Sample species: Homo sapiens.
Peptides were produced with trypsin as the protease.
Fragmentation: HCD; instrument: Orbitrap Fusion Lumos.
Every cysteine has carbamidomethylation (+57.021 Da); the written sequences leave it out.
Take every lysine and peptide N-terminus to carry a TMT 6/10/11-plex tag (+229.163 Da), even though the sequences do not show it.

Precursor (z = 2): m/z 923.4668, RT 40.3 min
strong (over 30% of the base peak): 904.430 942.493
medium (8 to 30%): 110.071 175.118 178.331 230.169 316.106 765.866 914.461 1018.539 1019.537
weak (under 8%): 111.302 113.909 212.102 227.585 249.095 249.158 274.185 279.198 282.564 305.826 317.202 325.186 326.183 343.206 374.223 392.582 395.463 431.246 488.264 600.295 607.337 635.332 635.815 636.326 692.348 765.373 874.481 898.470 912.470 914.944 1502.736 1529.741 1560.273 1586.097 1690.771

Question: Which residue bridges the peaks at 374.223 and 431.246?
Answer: The spacing of 57.023 matches glycine (G), whose residue mass is 57.021.

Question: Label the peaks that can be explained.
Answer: 175.118 = y1; 343.206 = y3; 942.493 = y10; 1529.741 = y17; 765.373 = y17 2+; 317.202 = b1; 374.223 = b2; 431.246 = b3; 488.264 = b4; 635.332 = b5; 692.348 = b6; 904.430 = b8; 326.183 = y3-NH3; 607.337 = a5; 914.461 = precursor-H2O 2+; 914.944 = precursor-NH3 2+; 230.169 = intact tag

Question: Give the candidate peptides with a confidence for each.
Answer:
1. SGGGFGPDPGSGTTVPAR 99%

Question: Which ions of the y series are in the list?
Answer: y1, y3, y10 and y17.

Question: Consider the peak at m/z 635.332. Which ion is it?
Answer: m/z 635.332: b5, the first 5 residues (SGGGF), charge 1+.